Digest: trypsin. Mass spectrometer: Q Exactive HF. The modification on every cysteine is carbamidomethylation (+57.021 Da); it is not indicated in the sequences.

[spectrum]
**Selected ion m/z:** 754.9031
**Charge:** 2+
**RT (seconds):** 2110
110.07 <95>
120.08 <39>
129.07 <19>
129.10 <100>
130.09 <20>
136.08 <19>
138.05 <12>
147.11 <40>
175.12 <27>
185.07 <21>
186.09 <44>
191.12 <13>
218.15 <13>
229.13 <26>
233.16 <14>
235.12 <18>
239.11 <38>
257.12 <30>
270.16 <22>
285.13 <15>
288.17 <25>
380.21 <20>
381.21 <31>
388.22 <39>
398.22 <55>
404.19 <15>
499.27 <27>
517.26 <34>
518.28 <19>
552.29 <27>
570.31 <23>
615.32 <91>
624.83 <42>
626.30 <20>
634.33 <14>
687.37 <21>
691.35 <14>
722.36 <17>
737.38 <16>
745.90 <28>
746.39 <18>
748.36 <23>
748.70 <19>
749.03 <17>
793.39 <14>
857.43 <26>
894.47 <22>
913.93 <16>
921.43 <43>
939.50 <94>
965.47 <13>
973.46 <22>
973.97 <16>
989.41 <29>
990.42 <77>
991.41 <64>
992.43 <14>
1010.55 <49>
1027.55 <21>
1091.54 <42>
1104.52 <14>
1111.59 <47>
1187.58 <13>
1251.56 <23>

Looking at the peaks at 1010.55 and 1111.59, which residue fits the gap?
The spacing of 101.04 matches threonine (T), whose residue mass is 101.05.

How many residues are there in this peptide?
Residue count: 13.

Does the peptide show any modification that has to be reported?
No, nothing to report.

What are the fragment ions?
y1 +K at 147.11 | y2 +A at 218.15 | y3 +Y at 381.21 | y4 +H at 518.28 | y5 +P at 615.32 | y8 +PNI at 939.50 | y9 +A at 1010.55 | y10 +T at 1111.59 | y11^2 +H at 624.83 | b3 +LFH at 398.22 | b4 +T at 499.27 | b5 +A at 570.31 | b8 +PNI at 894.47 | y1-H2O at 129.10 | y1-NH3 at 130.09 | b3-H2O at 380.21 | b5-H2O at 552.29 | a2 at 233.16 | precursor-H2O^2 at 745.90 | precursor-NH3^2 at 746.39 | int. PH at 235.12 | int. HT at 239.11 | int. FH at 285.13 | int. PNIPHY at 722.36 | imm H at 110.07 | imm F at 120.08 | imm Y at 136.08

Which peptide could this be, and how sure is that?
LFHTAPNIPHYAK
Conf.: very high
Apparently also in the isolation window: GAGACGLSM(ox)AVEGPSK, 2+, precursor 754.35. Ions: b2 at 129.07 | b3 at 186.09 | b4 at 257.12 | y4 at 388.22 | y5 at 517.26 | y7 at 687.37 | y9 at 921.43 | y11 at 1091.54